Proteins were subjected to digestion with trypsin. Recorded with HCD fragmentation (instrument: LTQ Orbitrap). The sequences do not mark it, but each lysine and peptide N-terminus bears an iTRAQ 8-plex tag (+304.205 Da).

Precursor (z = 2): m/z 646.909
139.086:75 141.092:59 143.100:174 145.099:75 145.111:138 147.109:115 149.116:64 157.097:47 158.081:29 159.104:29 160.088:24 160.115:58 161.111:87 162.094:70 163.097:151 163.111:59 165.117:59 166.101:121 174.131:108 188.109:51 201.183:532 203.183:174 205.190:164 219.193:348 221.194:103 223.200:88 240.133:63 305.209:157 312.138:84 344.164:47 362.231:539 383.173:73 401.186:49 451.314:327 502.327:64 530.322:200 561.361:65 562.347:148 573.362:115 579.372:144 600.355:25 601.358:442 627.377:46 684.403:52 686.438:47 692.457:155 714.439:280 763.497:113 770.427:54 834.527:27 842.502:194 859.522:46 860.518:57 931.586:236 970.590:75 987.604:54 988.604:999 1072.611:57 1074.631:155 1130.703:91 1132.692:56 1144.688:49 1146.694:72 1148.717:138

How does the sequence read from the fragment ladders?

The precursor is at m/z 646.909, its charge is 2+, and its neutral mass is 1291.803 Da.

From the C-terminus, the y series, with water plus one proton (19.018) as its origin:
y1 451.314: +432.296 = K(+304.21)
y2 579.372: +128.058 = Q
y3 692.457: +113.085 = L/I
y4 763.497: +71.040 = A
y5 834.527: +71.030 = A
y6 931.586: +97.059 = P
MH+ minus the last y ion: 361.22 = G with the terminal +304.21

b ions, from the N-terminus, starting at a proton (1.007):
b1 362.231: +361.224 = G with the terminal +304.21
b3 530.322: +168.091 = possibly A + P (order not shown)
b4 601.358: +71.036 = A
b5 714.439: +113.081 = L/I
b6 842.502: +128.063 = Q
Last b ion to whole peptide (MH+, less water): 432.30 = K(+304.21)

We match the spectrum to GPAAIQK, calculated mass 1291.807 Da. The steps do not tell L from I, so the letters chosen there are not shown by the ladders.

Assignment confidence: firm, 99%
Fragment assignments:
240.133: int(PAA)
305.209: whole tag
362.231: b1
451.314: y1
502.327: a3
530.322: b3
561.361: y2-H2O
562.347: y2-NH3
573.362: a4
579.372: y2
601.358: b4
692.457: y3
714.439: b5
763.497: y4
834.527: y5
842.502: b6
931.586: y6